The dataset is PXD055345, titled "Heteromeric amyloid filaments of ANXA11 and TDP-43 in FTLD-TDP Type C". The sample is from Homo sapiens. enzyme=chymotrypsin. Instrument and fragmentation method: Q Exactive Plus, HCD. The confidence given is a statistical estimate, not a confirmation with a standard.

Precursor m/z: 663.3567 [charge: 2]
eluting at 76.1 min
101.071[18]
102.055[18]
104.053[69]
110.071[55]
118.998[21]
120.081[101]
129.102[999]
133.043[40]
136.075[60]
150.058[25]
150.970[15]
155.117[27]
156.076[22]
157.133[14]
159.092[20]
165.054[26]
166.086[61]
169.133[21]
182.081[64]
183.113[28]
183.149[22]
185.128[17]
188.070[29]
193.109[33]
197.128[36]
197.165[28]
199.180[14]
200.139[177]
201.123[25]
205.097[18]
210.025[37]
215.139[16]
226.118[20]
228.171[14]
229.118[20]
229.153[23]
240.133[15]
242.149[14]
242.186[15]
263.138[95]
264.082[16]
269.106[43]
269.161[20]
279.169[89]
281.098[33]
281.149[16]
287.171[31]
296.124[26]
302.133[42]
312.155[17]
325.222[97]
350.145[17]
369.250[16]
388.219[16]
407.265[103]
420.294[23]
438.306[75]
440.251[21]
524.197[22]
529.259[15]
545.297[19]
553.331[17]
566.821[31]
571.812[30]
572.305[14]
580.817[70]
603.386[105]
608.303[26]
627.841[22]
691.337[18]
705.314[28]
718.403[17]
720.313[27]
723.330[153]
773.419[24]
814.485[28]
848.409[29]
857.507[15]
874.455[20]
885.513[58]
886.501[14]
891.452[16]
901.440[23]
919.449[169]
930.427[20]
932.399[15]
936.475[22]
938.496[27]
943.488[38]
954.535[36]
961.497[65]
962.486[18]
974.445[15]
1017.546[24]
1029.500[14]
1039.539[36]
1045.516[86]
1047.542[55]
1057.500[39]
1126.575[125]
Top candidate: AKSTGYDPVKLF [very high]
Precursor mass error: -2.9 ppm | Share of listed intensity explained: 38% | Bond coverage: 9 of 11 | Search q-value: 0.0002 | Protein match: SUMO-activating enzyme subunit 2 (UBA2, Q9UBT2) | Location: 244-255 | Taxon: Homo sapiens
Marked peaks:
- 200.14: b2+
- 919.45: b9+
- 723.33: b7+
- 1126.58: y10+
- 603.39: y5+
- 407.27: y3+
- 120.08: immonium F
- 325.22: int. PVK
- 279.17: y2+
- 438.31: int. PVKL
- 580.82: b11++
- 166.09: y1+
- 136.08: immonium Y
- 1047.54: b10+
- 1039.54: y9+
- 287.17: b3+
- 571.81: b11-H2O++
- 183.11: b2-NH3+
- 705.31: b7-H2O+
- 938.50: y8+
- 608.30: b6+
- 901.44: b9-H2O+
- 627.84: y11++
- 440.25: int. DPVK
- 269.16: b3-H2O+
- 312.16: int. DPV
- 891.45: a9+
- 388.22: b4+
- 572.31: b11-NH3++